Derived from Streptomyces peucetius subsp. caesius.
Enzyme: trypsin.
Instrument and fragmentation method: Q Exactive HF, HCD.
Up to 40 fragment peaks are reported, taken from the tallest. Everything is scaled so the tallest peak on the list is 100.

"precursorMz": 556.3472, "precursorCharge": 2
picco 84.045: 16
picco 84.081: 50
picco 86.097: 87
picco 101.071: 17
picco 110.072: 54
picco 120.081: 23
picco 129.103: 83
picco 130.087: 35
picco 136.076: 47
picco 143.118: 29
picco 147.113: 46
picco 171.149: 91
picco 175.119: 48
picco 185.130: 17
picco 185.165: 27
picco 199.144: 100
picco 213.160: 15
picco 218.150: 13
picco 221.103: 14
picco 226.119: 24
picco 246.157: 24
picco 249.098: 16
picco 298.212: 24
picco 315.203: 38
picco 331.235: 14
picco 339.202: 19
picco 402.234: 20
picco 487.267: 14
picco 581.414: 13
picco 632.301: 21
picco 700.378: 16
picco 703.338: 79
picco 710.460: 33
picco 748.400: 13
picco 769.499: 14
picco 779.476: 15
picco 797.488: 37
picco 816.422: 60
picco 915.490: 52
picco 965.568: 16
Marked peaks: y1 +K at 147.113 | y2 +A at 218.150 | y3 +P at 315.203 | y4 +S at 402.234 | b5 at 581.414 | b6 +E at 710.460 | b7 +S at 797.488 | b9 +PA at 965.568 | y1-18 at 129.103 | y1-17 at 130.087 | b7-18 at 779.476 | imm E-18 at 84.045 | imm K-17 at 84.081 | imm L/I at 86.097
Sequence: RLVIVESPAK
Match confidence: 0.99
Other candidates: none close
Bond coverage: 5 of 9
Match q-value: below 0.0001
Precursor neutral mass: 1110.680 Da
Looks chimeric with: VVVLAQEEAR (2+), giving y1 at 175.119 | b2 at 199.144 | y2 at 246.157 | b3 at 298.212 | y5 at 632.301 | y6 at 703.338 | y7 at 816.422 | y8 at 915.490